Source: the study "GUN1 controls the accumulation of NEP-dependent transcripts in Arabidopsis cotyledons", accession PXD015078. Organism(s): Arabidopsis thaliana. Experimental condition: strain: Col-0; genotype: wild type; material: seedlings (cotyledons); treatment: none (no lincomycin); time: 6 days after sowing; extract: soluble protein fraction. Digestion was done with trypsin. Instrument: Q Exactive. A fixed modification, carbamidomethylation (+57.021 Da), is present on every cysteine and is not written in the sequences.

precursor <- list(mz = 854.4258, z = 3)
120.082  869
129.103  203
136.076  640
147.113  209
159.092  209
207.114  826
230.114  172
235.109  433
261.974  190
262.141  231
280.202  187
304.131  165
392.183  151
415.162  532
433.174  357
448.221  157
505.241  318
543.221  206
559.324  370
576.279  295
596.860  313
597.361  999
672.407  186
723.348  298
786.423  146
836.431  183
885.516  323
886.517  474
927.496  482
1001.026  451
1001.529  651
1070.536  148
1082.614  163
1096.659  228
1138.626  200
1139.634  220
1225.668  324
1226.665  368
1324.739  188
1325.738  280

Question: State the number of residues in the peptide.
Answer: It has 23 residues.

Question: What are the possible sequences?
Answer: (pyro)-QGYTQFGGLRPFGVSFLFAGWDK
Probability: 0.99

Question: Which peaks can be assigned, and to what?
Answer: 147.113 (y1) | 262.141 (y2) | 448.221 (y3) | 505.241 (y4) | 576.279 (y5) | 723.348 (y6) | 836.431 (y7) | 1070.536 (y9) | 927.496 (y17²⁺) | 1001.026 (y18²⁺) | 433.174 (b4) | 129.103 (y1-H2O) | 415.162 (b4-H2O) | 543.221 (b5-H2O) | 304.131 (a3) | 207.114 (int. SF-CO) | 230.114 (int. TQ) | 235.109 (int. SF) | 120.082 (imm(F)) | 136.076 (imm(Y)) | 159.092 (imm(W)) | 1001.529 (y18²⁺ 13C)

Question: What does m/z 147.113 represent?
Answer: Ion y1 is the peak at m/z 147.113: the last residue (K), charge 1+.

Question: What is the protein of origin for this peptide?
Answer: Proteasome subunit alpha type-4-A (PAC1, O81148), residues 119 to 141.

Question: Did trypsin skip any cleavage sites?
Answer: None.

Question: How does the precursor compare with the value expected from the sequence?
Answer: Referenced to the computed m/z of 854.4253, the error is +0.6 ppm.